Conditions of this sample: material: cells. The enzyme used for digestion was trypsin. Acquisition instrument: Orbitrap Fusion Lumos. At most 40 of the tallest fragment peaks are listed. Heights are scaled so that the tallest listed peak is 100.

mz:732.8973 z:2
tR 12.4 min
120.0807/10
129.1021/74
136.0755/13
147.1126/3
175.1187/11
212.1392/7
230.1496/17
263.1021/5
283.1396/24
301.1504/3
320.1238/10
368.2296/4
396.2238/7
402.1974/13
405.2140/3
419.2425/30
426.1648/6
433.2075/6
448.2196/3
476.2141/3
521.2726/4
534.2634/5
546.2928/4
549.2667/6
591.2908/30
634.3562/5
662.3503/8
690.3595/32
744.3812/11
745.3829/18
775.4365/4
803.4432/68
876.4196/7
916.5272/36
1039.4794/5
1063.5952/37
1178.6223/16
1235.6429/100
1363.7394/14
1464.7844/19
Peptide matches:
1. TKGDFILVGDLMR - 99%
Modified residues: none | Calculated monoisotopic mass: 1463.7806 Da | Precursor mass error: -0.4 ppm | Bond coverage: 10 of 12 | Residues the ladder does not order: G9-D10, L11-M12
Annotation: {"imm F": 120.08, "y1": 175.12, "b2-18": 212.14, "b2": 230.15, "internal DF": 263.10, "internal KGD": 301.15, "internal GDF": 320.12, "b4": 402.20, "y3": 419.24, "internal GDFI": 433.21, "internal KGDF": 448.22, "a5": 521.27, "b5": 549.27, "y5": 591.29, "a6": 634.36, "b6": 662.35, "y6": 690.36, "b7": 775.44, "y7": 803.44, "y8": 916.53, "y9": 1063.60, "y10": 1178.62, "y11": 1235.64, "y12": 1363.74, "precursor": 1464.78}